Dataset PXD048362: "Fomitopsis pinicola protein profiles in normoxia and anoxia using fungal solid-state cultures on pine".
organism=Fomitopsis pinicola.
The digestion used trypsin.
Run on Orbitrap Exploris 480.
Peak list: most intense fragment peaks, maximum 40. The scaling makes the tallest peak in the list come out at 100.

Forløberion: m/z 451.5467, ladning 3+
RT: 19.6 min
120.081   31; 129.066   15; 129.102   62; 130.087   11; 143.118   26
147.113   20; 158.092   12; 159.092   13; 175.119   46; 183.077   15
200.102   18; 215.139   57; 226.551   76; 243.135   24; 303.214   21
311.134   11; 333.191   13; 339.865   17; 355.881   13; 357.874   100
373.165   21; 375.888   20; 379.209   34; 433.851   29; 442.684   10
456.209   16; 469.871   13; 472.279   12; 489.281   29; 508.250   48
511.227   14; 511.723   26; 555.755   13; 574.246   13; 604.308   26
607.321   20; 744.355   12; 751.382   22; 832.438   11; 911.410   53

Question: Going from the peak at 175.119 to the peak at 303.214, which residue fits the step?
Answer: Peak-to-peak difference 128.095; matches lysine (K), residue mass 128.095.

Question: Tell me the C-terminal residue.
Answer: Arginine [R].

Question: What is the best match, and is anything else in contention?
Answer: {"LEAQC(+57.02)FDGEKR": "99%"}

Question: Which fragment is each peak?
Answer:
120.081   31 [imm F]; 129.066   15 [unassigned]; 129.102   62 [unassigned]; 130.087   11 [unassigned]; 143.118   26 [unassigned]
147.113   20 [unassigned]; 158.092   12 [y1-17]; 159.092   13 [unassigned]; 175.119   46 [y1]; 183.077   15 [unassigned]
200.102   18 [unassigned]; 215.139   57 [a2]; 226.551   76 [unassigned]; 243.135   24 [b2]; 303.214   21 [y2]
311.134   11 [unassigned]; 333.191   13 [unassigned]; 339.865   17 [unassigned]; 355.881   13 [unassigned]; 357.874   100 [unassigned]
373.165   21 [unassigned]; 375.888   20 [unassigned]; 379.209   34 [unassigned]; 433.851   29 [unassigned]; 442.684   10 [unassigned]
456.209   16 [y7^2]; 469.871   13 [unassigned]; 472.279   12 [unassigned]; 489.281   29 [y4]; 508.250   48 [unassigned]
511.227   14 [y8-18^2]; 511.723   26 [y8-17^2]; 555.755   13 [y9^2]; 574.246   13 [unassigned]; 604.308   26 [y5]
607.321   20 [unassigned]; 744.355   12 [unassigned]; 751.382   22 [y6]; 832.438   11 [unassigned]; 911.410   53 [y7]

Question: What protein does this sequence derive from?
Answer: Eukaryotic translation initiation factor 1A (DAEQUDRAFT_722172, A0A165T859, Daedalea quercina), residues 47 to 57 (shared; other genes: 1).